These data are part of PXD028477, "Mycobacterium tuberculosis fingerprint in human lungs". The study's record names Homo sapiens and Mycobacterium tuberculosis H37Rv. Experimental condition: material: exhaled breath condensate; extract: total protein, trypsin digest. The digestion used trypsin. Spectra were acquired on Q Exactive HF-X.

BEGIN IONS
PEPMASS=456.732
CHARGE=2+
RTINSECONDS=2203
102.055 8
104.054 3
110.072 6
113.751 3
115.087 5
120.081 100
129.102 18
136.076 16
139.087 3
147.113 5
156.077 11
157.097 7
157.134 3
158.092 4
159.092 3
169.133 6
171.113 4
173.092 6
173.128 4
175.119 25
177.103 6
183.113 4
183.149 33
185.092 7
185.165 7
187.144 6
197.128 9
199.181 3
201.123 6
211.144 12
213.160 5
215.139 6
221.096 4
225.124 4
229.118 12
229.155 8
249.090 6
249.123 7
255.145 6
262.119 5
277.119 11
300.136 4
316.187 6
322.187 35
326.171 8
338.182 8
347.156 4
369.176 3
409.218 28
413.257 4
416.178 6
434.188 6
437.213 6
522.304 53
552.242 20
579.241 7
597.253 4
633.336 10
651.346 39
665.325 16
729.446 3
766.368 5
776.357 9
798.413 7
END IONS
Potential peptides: {"GGFELAYR": "99%"}
Modified residues: none
Chemical formula: C42H61N11O12
Matched intensity: 46%
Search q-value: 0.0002
Fragment ions:
| m/z | ion |
|---|---|
| 102.055 | Imm-E |
| 120.081 | Imm-F |
| 136.076 | Imm-Y |
| 158.092 | y1-17 |
| 175.119 | y1 |
| 249.123 | internal-FE-28 |
| 262.119 | b3 |
| 277.119 | internal-FE |
| 338.182 | y2 |
| 409.218 | y3 |
| 522.304 | y4 |
| 633.336 | y5-18 |
| 651.346 | y5 |
| 798.413 | y6 |